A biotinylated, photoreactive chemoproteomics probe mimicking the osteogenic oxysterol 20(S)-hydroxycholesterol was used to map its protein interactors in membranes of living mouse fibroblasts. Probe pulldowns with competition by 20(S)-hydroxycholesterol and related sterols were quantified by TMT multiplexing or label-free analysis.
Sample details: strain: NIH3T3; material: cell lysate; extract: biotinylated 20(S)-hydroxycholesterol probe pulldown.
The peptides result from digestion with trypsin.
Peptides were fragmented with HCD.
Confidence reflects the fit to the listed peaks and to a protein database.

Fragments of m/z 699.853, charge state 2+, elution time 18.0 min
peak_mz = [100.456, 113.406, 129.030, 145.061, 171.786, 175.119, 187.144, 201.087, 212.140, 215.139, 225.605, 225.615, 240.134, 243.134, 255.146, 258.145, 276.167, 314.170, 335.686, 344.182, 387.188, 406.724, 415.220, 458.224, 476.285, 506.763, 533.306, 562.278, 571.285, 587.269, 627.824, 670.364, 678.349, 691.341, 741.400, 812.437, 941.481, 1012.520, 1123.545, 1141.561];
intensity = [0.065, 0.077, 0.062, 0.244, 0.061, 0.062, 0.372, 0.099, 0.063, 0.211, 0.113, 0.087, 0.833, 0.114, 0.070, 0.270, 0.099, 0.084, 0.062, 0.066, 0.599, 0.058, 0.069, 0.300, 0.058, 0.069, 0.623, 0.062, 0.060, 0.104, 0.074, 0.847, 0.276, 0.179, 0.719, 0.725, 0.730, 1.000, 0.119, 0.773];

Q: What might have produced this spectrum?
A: [Carbamyl]-TIEAEAAHGTVTR
Conf.: 90%

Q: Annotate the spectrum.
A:
ion	m/z
y1	175.12
y2	276.17
y4	476.29
y5	533.31
y6	670.36
y6++	335.69
y7	741.40
y8	812.44
y8++	406.72
y9	941.48
y10	1012.52
y10++	506.76
y11	1141.56
y11++	571.29
y12++	627.82
b1	145.06
b2	258.15
b3	387.19
b4	458.22
b5	587.27
b11	1123.55
b11++	562.28
b2-H2O	240.13
precursor-NH3++	691.34
internal EA	201.09
internal IE-CO	215.14
internal IE	243.13
internal IEA	314.17

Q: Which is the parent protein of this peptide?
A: Isocitrate dehydrogenase [NADP], mitochondrial (Idh2, P54071), residues 341 to 353.

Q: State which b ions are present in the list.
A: b1, b2, b3, b4, b5 and b11.

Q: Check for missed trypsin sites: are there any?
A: There are none.

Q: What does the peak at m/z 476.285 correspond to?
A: The m/z 476.285 peak is y4, meaning the last 4 residues (TVTR), charge 1+.